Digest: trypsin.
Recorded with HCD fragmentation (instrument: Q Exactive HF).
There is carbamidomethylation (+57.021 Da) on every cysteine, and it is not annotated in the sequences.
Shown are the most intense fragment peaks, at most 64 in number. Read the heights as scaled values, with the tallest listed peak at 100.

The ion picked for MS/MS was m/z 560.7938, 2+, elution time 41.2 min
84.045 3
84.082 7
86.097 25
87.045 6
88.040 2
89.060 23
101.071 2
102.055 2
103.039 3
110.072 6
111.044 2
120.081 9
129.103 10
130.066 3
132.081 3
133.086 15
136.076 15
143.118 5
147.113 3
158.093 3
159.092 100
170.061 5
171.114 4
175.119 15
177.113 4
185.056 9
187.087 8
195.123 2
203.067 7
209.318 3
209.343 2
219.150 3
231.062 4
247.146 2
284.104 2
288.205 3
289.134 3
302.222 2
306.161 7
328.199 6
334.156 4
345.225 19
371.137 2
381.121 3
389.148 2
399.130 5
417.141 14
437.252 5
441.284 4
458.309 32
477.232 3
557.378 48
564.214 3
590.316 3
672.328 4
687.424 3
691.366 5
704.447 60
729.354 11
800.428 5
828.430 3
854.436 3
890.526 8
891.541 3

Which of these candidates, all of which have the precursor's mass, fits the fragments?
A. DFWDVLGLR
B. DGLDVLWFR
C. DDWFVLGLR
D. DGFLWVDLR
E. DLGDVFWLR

It's C: DDWFVLGLR. b and y ions that find a matching peak: 6 for A, 1 for B, 10 for C, 2 for D and 2 for E.

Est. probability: 0.99
Assigned peaks:
- y(1), 175.119
- y(2), 288.205
- y(3), 345.225
- y(4), 458.309
- y(5), 557.378
- y(6), 704.447
- y(7), 890.526
- b(2), 231.062
- b(3), 417.141
- b(4), 564.214
- y(1)-NH3, 158.093
- y(3)-NH3, 328.199
- y(4)-NH3, 441.284
- y(6)-NH3, 687.424
- y(7)-NH3++, 437.252
- b(3)-H2O, 399.130
- a(1), 88.040
- a(2), 203.067
- a(3), 389.148
- int. LG-CO, 143.118
- int. LG, 171.114
- int. FV-CO, 219.150
- int. FV, 247.146
- int. WF-CO, 306.161
- int. WF, 334.156
- immonium L/I, 86.097
- immonium F, 120.081
- immonium W, 159.092